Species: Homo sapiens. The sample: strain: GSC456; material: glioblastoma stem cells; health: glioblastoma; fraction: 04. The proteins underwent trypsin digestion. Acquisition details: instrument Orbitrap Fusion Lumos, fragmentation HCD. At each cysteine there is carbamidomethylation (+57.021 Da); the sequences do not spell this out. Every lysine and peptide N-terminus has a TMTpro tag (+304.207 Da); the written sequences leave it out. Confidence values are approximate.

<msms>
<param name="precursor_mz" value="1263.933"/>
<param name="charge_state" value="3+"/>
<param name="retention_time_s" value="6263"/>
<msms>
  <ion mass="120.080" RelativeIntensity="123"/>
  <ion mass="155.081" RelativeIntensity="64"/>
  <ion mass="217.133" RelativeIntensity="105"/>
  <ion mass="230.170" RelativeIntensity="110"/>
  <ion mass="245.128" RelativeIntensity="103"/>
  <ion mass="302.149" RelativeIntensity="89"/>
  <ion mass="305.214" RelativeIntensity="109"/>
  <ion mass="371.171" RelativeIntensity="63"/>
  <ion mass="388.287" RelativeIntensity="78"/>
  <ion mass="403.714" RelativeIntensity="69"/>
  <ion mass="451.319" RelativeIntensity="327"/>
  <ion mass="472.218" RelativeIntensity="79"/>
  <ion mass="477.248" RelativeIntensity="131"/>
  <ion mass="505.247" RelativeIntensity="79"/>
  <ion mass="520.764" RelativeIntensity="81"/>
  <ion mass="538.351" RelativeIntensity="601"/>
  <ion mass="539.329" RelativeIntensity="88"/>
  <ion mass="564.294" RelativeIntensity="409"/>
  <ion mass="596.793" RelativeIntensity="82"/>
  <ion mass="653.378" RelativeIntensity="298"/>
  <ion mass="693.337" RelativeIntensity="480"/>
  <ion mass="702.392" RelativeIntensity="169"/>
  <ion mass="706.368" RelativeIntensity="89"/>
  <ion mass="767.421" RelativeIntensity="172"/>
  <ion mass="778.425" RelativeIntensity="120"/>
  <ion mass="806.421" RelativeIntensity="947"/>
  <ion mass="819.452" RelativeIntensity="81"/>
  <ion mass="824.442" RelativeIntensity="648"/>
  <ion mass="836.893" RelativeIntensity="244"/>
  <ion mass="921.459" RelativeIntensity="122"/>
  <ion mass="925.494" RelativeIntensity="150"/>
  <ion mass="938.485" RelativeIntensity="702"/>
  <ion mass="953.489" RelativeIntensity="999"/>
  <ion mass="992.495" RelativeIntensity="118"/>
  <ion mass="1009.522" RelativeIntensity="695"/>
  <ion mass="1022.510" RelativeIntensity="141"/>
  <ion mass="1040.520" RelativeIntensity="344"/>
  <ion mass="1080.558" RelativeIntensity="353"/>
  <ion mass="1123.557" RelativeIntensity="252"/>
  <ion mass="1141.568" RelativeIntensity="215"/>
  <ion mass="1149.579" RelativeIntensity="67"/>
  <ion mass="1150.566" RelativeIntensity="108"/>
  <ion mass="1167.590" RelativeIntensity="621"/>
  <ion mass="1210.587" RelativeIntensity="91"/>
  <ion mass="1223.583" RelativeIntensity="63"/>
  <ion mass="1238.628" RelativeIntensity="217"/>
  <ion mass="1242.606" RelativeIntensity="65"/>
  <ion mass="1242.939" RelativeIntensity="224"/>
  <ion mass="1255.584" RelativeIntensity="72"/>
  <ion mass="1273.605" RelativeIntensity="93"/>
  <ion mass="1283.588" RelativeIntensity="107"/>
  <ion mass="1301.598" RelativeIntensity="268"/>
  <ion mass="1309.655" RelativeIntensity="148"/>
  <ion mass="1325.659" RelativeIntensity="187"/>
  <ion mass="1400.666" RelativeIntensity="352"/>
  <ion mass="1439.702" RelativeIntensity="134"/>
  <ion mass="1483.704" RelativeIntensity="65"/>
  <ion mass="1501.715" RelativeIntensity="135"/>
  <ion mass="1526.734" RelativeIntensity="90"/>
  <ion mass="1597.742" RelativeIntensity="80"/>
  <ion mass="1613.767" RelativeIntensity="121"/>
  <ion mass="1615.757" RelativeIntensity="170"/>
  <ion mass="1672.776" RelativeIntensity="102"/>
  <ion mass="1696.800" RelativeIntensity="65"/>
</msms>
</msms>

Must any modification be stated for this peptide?
Yes. Modification(s): oxidation on M17.

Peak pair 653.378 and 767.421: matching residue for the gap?
The separation is 114.043, consistent with asparagine (N) at residue mass 114.043.

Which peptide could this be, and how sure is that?
  GSDELFSTCVTNGPFIM[Oxidation]SSNSASAANGNDSK	almost certain, 99%

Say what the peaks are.
451.319 y1
538.351 y2
653.378 y3
767.421 y4
824.442 y5
938.485 y6
1009.522 y7
1080.558 y8
1167.590 y9
1238.628 y10
1325.659 y11
1439.702 y12
1526.734 y13
1613.767 y14
564.294 b3
693.337 b4
806.421 b5
953.489 b6
1040.520 b7
1141.568 b8
1301.598 b9
1400.666 b10
1501.715 b11
1615.757 b12
1672.776 b13
921.459 y6-NH3
992.495 y7-NH3
1149.579 y9-H2O
1150.566 y9-NH3
1696.800 y15-CH4SO
1022.510 b7-H2O
1123.557 b8-H2O
1283.588 b9-H2O
1483.704 b11-H2O
1597.742 b12-H2O
778.425 a5
925.494 a6
1273.605 a9
1242.606 prec-CH4SO+++
155.081 int GP
217.133 int PF-CO
245.128 int PF
302.149 int GPF
505.247 int PFIM[Oxidation]
120.080 Imm-F
305.214 intact tag
1242.939 prec-CH4SO+++ isotope

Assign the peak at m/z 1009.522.
m/z 1009.522 is y7: the last 7 residues (ANGNDSK), charge 1+.

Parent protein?
Polypyrimidine tract-binding protein 1 (PTBP1, P26599), residues 15 to 45.

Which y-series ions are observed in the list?
y1, y2, y3, y4, y5, y6, y7, y8, y9, y10, y11, y12, y13 and y14.